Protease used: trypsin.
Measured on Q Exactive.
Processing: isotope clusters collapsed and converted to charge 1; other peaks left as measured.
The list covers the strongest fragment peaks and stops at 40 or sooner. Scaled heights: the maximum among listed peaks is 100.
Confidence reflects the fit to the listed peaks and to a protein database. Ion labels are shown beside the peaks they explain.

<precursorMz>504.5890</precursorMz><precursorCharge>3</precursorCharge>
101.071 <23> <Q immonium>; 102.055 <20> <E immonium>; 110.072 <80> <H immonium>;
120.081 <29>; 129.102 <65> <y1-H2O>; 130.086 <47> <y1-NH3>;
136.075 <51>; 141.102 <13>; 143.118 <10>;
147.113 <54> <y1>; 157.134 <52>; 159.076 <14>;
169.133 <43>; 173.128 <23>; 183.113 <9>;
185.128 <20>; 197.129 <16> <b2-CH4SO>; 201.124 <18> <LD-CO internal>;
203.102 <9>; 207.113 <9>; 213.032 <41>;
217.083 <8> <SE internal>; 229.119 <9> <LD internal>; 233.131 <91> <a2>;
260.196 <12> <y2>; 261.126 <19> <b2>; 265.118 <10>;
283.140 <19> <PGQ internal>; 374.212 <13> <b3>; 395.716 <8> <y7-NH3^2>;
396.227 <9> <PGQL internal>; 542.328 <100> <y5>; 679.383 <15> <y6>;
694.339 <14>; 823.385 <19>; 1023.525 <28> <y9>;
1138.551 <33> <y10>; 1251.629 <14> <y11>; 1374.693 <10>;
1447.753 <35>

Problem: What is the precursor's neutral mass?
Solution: Computed: 1510.745 Da. Method: (m/z − 1.00728) × 3.

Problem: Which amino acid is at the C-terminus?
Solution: Residue: lysine (K).

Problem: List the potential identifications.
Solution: M[Oxidation]LLDSEQHPGQLK [0.99]

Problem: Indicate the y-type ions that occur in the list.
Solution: y1, y2, y5, y6, y9, y10 and y11.